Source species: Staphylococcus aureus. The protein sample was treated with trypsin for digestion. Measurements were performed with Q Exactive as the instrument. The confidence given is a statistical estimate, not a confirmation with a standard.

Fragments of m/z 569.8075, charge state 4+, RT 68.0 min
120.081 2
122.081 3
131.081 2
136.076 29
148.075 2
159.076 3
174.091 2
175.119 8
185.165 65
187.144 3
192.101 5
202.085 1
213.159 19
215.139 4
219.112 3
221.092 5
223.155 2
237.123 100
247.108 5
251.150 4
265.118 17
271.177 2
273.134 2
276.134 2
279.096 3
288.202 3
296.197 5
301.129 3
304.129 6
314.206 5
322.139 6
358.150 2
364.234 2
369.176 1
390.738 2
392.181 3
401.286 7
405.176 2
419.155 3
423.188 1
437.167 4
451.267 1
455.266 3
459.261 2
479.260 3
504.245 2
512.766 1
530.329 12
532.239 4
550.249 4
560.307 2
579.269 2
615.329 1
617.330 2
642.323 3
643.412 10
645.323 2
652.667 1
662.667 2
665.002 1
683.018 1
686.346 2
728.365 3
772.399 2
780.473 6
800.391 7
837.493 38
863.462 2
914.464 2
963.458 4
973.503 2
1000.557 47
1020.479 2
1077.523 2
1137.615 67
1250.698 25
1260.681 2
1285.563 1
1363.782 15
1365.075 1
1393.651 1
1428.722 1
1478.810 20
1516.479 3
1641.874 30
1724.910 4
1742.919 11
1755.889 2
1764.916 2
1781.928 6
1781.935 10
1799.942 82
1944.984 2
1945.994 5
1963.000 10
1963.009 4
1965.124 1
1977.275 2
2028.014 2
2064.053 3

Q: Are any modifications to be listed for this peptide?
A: None.

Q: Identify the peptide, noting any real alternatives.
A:
1. VITYGTYDLLHYGHIELLR, probability 99%

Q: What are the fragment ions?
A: 131.081: int GT-CO | 136.076: Y immonium | 159.076: int GT | 175.119: y1 | 185.165: a2 | 187.144: int IT-CO | 213.159: b2 | 215.139: int IT | 221.092: int YG | 223.155: int LH-CO | 237.123: int TY-CO | 247.108: int TY-H2O | 251.150: int LH | 265.118: int TY | 271.177: y2-NH3 | 273.134: int HY-CO | 279.096: int YD | 288.202: y2 | 296.197: b3-H2O | 301.129: int HY | 304.129: int TYG-H2O | 314.206: b3 | 322.139: int TYG | 358.150: int HYG | 364.234: int LLH | 390.738: y6++ | 392.181: int YDL | 401.286: y3 | 423.188: int TYGT | 437.167: int GTYD | 455.266: y11+++ | 459.261: b4-H2O | 479.260: int DLLH | 530.329: y4 | 560.307: y9-H2O++ | 617.330: b6-H2O | 643.412: y5 | 780.473: y6 | 837.493: y7 | 1000.557: y8 | 1137.615: y9 | 1250.698: y10 | 1363.782: y11 | 1478.810: y12 | 1641.874: y13 | 1724.910: y14-H2O | 1742.919: y14 | 1781.935: y15-H2O | 1799.942: y15 | 1944.984: y16-H2O | 1945.994: y16-NH3 | 1963.009: y16 | 2064.053: y17

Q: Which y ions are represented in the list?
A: y1, y2, y3, y4, y5, y6, y7, y8, y9, y10, y11, y12, y13, y14, y15, y16 and y17.

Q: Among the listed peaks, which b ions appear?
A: b2 and b3.